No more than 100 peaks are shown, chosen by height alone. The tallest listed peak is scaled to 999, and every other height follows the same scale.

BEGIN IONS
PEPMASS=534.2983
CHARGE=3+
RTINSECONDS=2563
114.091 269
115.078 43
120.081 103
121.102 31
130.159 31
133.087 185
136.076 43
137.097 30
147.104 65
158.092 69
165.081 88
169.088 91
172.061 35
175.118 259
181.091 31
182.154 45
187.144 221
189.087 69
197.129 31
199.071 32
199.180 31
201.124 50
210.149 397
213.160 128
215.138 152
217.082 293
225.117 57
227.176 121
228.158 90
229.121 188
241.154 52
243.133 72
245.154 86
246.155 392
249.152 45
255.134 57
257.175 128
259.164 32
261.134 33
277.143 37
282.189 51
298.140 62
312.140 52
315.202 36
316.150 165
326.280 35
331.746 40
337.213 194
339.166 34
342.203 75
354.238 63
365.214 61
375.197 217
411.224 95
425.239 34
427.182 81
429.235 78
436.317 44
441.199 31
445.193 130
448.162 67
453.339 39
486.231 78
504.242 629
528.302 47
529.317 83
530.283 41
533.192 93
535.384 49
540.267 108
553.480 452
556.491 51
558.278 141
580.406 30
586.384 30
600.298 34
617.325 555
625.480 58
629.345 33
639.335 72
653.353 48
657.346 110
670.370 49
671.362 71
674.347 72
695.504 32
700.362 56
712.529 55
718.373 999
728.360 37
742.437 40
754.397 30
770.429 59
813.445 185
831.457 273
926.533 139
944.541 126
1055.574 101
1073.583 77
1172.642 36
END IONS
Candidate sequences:
1. LVSEVELLTLEEAR [0.99]
Formula: C70H121N17O25
Precursor mass error: +0.7 ppm
Cleavages seen: 11 of 13
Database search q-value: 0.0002
Measured neutral mass: 1599.873 Da
Residues the ladder does not order: L1-V2, S3-E4
What each peak is: y6 at 718.373, y4 at 504.242, y5 at 617.325, y2 at 246.155, SE internal at 217.082, y7 at 831.457, y1 at 175.118, LT-CO internal at 187.144, y3 at 375.197, y7-H2O at 813.445, VSE internal at 316.150, LT internal at 215.138, y8-H2O at 926.533, SEVE internal at 445.193, b2 at 213.160, y8 at 944.541, LL internal at 227.176, b6 at 657.346, y9-H2O at 1055.574, b4-H2O at 411.224, y4-H2O at 486.231, b4 at 429.235, y9 at 1073.583, VEL internal at 342.203, EL internal at 243.133, b6-H2O at 639.335, SE-CO internal at 189.087, y1-NH3 at 158.092, VSE-H2O internal at 298.140, b7 at 770.429, y6-H2O at 700.362, b5 at 528.302, a7 at 742.437, y10 at 1172.642, y5-NH3 at 600.298, SE-H2O internal at 199.071, LT-H2O internal at 197.129, LL-CO internal at 199.180

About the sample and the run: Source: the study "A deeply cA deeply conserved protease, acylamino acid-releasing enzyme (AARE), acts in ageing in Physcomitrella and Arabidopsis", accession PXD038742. Recorded for this sample: organism: Physcomitrella patens. Protease used: trypsin. The experiment used Q Exactive as its mass spectrometer.